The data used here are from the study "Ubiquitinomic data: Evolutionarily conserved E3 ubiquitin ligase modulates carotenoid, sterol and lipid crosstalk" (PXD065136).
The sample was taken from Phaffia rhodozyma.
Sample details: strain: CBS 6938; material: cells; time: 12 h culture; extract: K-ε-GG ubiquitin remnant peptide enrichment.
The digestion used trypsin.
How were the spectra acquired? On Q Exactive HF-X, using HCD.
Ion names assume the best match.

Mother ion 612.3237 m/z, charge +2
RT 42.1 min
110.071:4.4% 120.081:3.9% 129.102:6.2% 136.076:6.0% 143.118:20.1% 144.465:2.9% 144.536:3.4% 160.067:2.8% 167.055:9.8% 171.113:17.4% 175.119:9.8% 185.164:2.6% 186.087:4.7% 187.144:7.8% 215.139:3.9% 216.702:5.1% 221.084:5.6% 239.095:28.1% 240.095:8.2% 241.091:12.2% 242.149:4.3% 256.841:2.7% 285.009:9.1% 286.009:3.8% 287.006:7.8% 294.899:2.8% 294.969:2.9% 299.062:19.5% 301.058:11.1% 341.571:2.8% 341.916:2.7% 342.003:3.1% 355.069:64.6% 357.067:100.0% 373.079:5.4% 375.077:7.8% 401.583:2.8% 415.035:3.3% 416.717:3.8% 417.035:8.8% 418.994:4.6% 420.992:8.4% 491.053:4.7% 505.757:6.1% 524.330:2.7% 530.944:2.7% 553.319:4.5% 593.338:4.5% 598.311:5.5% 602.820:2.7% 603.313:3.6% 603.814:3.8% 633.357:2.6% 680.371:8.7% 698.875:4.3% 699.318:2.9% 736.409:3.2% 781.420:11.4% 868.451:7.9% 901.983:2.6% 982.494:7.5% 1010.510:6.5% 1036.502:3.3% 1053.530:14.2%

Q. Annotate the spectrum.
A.
Imm-F: 120.081
a2: 143.118
b2: 171.113
y1: 175.119
b3: 242.149
y5: 593.338
parent-H2O++: 603.313
parent-NH3++: 603.814
y6: 680.371
y7: 781.420
y8: 868.451
y9: 982.494
y10-NH3: 1036.502
y10: 1053.530

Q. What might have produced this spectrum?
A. AVANSTSASFIR
Confidence: confident
Could also be: none close

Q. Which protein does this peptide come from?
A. 26S proteasome regulatory subunit 6B homolog (A0A0F7SF97), residues 214 to 225.